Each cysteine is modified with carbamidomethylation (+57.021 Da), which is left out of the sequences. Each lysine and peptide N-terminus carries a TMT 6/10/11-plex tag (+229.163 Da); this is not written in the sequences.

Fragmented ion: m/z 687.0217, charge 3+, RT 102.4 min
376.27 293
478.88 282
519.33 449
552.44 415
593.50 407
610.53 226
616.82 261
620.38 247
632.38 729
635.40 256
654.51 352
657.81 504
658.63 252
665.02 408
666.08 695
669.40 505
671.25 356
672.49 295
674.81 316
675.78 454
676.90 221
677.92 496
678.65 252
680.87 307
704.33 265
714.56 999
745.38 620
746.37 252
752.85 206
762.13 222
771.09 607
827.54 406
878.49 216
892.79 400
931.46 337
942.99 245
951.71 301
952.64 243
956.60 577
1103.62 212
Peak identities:
* 519.33 = y4
* 632.38 = y5 +L
* 745.38 = y6 +I
* 931.46 = y8 +GE
* 1103.62 = y10 +N[Deamidated]G
* 552.44 = y10^2+
* 616.82 = y11^2+ +E
* 827.54 = b5
* 956.60 = b6 +E
* 478.88 = b6^2+
* 593.50 = b9^2+ +N[Deamidated]GG
* 657.81 = b10^2+ +E
* 714.56 = b11^2+ +I
* 771.09 = b12^2+ +L
* 892.79 = b14^2+ +NE
* 942.99 = b15^2+ +T
* 762.13 = b12-18^2+
* 746.37 = y6 iso1
Peptide matches:
- QINELEN[Deamidated]GGEILNETR (85%)
- other (15%)
Modifications: deamidation on N7
Elemental formula: C83[13C]4H144N23[15N]O33
Error: +0.0 ppm
Share of listed intensity explained: 53%
Backbone bonds with an ion: 9 of 15
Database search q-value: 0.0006
Organism: Homo sapiens
Residues whose order the peaks leave open: Q1-L5, N7-G8, N13-E14

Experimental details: The sample was sourced from Homo sapiens. The digesting enzyme was trypsin. Which instrument and fragmentation? Orbitrap Fusion Lumos and CID. Fragment tolerance: 0.5 m/z.